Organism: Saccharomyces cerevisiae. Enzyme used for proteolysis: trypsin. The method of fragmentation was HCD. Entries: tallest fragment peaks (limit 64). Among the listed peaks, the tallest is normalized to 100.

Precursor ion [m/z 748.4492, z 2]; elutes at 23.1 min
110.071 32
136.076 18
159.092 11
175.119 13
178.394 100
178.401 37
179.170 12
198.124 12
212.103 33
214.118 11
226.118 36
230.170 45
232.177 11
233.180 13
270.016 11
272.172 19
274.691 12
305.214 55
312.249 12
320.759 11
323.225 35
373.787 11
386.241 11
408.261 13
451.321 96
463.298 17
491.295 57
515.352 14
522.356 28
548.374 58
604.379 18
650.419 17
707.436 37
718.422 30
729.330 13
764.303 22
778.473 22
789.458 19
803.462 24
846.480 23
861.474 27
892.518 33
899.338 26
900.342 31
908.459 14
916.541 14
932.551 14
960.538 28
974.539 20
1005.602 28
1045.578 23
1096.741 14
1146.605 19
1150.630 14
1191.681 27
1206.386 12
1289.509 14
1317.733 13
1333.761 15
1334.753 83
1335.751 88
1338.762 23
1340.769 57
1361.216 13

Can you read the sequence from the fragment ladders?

The precursor is at m/z 748.4492, its charge is 2+, and its neutral mass is 1494.884 Da.

Stepping through the y ions from the C-terminus, beginning from water plus a proton (19.018):
y1 451.321: +432.303 = K(+304.21)
y2 522.356: +71.035 = A
y3 650.419: +128.063 = Q
y4 707.436: +57.017 = G
y5 778.473: +71.037 = A
y6 892.518: +114.045 = N
y7 1005.602: +113.084 = L/I
Remainder from the last y ion to MH+: 490.29 = W with the terminal +304.21

The b series is read from the N-terminus and starts from a proton (1.007):
b1 491.295: +490.288 = W with the terminal +304.21
b2 604.379: +113.084 = L/I
b3 718.422: +114.043 = N
b4 789.458: +71.036 = A
b5 846.480: +57.022 = G
b6 974.539: +128.059 = Q
b7 1045.578: +71.039 = A
From the last b ion to the whole peptide (MH+ - H2O): 432.30 = K(+304.21)

The spectrum is assigned to [TMTpro]-WLNAGQAK[TMTpro], calculated mass 1494.880 Da. The masses do not tell L from I, so that choice is not read from the ladders.

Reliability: 0.99
Fragment ions: 451.321 y1; 491.295 b1; 305.214 cleaved tag; 707.436 y4; 892.518 y6; 718.422 b3; 1005.602 y7; 522.356 y2; 1045.578 b7; 846.480 b5; 778.473 y5; 974.539 b6; 789.458 b4; 604.379 b2; 463.298 a1; 650.419 y3; 159.092 imm W